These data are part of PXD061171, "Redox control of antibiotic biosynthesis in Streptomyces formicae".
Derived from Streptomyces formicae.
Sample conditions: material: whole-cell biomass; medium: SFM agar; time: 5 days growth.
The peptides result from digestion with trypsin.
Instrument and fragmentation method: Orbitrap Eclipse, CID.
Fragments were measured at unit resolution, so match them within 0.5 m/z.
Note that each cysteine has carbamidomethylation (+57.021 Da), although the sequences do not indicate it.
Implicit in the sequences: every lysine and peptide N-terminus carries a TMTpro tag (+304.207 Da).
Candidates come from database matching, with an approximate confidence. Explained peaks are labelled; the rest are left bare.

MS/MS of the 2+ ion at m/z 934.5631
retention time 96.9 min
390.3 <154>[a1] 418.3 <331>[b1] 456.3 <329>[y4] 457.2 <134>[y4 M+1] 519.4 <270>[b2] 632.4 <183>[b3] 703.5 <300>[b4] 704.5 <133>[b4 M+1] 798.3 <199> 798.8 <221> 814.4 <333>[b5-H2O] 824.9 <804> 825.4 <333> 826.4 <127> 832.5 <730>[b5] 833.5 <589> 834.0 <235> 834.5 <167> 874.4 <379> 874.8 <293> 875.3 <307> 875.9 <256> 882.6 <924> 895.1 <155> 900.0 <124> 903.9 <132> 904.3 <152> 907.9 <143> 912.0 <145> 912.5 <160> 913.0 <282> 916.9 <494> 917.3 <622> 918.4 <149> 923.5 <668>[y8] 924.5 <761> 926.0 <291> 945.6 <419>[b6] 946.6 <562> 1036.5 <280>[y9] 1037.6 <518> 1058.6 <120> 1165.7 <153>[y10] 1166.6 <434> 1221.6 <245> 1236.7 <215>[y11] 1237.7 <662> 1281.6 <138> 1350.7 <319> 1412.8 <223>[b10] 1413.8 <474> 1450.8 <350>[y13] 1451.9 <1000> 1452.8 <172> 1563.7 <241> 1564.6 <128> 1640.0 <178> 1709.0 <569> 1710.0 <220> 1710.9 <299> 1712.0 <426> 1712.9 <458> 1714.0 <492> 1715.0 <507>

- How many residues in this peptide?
  14 amino acid residues.

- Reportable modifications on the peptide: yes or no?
  No modification to report.

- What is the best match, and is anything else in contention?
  {"LTLAELPQLEPLAR": 0.99}